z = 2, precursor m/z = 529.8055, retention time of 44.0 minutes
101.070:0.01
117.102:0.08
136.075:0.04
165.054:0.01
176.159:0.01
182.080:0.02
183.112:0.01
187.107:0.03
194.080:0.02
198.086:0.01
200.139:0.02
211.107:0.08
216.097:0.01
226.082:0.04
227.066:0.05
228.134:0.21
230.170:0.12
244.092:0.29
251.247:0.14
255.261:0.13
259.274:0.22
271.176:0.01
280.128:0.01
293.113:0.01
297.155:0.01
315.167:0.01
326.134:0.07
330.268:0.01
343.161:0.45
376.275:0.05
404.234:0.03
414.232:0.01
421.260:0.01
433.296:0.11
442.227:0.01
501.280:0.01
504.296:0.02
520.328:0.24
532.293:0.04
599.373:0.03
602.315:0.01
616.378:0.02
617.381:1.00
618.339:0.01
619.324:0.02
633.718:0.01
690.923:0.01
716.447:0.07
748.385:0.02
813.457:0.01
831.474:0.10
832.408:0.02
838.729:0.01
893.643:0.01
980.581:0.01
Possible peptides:
1. VQDVPSGK[TMT6plex], 99%
Chemical formula: C43[13C]4H80N11[15N]O15
Theoretical neutral mass: 1057.5971 Da
Precursor error: -0.6 ppm
Explained intensity: 71%
Bond coverage: 6 of 7
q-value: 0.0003
Protein: Peroxiredoxin 6, 1-Cys peroxiredoxin (MGAL_10B004040, A0A8B6FA66)
Marked peaks:
  376.28 y1 +K[TMT6plex]
  433.30 y2 +G
  520.33 y3 +S
  617.38 y4 +P
  716.45 y5 +V
  831.47 y6 +D
  228.13 b2 +VQ
  343.16 b3 +D
  442.23 b4 +V
  599.37 y4-H2O
  813.46 y6-H2O
  211.11 b2-NH3
  326.13 b3-NH3
  200.14 a2
  315.17 a3
  414.23 a4
  216.10 internal-QD-CO
  244.09 internal-QD
  101.07 imm Q
  230.17 whole tag

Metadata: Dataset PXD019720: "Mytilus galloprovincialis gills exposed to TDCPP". The sample originates from Mytilus galloprovincialis. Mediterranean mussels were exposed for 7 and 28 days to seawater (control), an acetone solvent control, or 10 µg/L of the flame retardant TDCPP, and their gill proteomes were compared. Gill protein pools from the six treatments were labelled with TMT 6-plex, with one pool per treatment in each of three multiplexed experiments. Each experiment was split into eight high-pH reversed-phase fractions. The sample: run type: fraction series; material: gills; mixed conditions: control, solvent control (acetone) and TDCPP 10 µg/L at 7 and 28 days; extract: high pH reversed-phase peptide fraction; fraction: fraction 1. enzyme=trypsin. The mass spectrometer used for acquisition was LTQ Orbitrap Elite.